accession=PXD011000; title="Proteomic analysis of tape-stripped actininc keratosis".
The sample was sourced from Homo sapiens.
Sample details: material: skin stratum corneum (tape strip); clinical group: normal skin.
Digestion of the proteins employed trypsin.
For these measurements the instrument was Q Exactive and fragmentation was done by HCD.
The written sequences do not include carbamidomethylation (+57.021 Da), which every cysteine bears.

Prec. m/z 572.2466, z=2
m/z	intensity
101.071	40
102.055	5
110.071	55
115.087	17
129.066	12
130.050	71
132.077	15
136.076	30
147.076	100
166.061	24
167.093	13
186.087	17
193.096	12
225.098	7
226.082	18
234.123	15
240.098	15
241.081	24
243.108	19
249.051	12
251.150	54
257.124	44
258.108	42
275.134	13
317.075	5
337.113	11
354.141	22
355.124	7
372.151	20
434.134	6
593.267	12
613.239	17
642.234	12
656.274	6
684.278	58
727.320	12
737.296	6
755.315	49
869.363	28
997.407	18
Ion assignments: y1 (147.076), y2 (275.134), b2 (251.150), b5 (613.239), b6 (684.278), b7 (755.315), b8 (869.363), b9 (997.407), y1-H2O (129.066), y1-NH3 (130.050), y2-H2O (257.124), y2-NH3 (258.108), y3-NH3 (372.151), a7 (727.320), internal AN (186.087), internal HS (225.098), internal NQ (243.108), internal SDCA (434.134), immonium Q (101.071), immonium H (110.071)
Shortlist:
1. IHSDCAANQQ (99%)
Elemental formula: C44H70N16O18S
Theoretical neutral mass: 1142.4775 Da
Error: +1.0 ppm
Intensity explained: 71%
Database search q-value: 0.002
Observed mass: 1142.479 Da
Cleavage: one end was not made by the enzyme
Stretches of unproven order: I1-H2, S3-C5